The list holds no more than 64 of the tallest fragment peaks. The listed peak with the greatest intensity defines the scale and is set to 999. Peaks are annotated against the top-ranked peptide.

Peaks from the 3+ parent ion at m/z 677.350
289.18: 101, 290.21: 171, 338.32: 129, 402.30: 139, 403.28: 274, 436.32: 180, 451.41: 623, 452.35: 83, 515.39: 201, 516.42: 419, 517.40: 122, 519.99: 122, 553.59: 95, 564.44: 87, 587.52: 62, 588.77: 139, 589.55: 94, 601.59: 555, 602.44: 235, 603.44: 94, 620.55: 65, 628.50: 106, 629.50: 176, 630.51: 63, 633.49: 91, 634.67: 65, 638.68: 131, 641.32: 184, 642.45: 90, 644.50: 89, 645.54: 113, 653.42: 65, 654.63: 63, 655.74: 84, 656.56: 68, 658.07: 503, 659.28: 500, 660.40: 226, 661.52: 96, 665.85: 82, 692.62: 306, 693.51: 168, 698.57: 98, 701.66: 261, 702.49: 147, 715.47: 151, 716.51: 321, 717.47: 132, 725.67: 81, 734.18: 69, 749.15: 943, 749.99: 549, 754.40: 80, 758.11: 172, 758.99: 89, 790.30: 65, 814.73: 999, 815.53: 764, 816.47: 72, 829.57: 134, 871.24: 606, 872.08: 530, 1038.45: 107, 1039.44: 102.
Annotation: b11++ 814.73 | b10-H2O++ or y12++ 749.15 | b12++ 871.24 | b7++ 601.59 | b8++ 658.07 | y4 516.42 | y6 716.51 | b9-H2O++ 692.62 | y3 403.28 | b9++ 701.66 | b2-H2O 515.39 | b1 436.32 | y5 629.50 | b10++ 758.11 | y2 290.21 | y7 829.57 | y6 13C 717.47 | y4 13C 517.40 | b6 1038.45 | y5 13C 630.51
Rank 1: (+304.21)-MPC(+57.02)TEDYLSLILN(+0.98)R
Est. probability: 60%
Close rivals: (+304.21)-MPC(+57.02)TEDYLSLILNR via the M+1 peak, 20%

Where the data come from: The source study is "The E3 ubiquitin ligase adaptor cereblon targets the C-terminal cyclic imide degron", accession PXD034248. Origin (species): Homo sapiens. Digestion: trypsin. Fragmentation | CID. Fragments were measured at unit resolution, so match them within 0.5 m/z.